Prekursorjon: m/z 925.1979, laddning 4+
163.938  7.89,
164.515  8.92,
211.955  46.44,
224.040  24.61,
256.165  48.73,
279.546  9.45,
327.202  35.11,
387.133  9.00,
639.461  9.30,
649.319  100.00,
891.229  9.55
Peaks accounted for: 649.319 -> y5, 256.165 -> b3, 327.202 -> b4
Suggested sequence: AALAIGADGVM(+15.99)AEVHPDPSVALSDSAQQM(+15.99)AIPEFEK (0.60)
Observed mass: 3696.762 Da

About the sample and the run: The specimen is from Bacillus subtilis subsp. subtilis str. 168. Experimental condition: strain: 168. Protease used: trypsin. The peptides were measured on Q Exactive.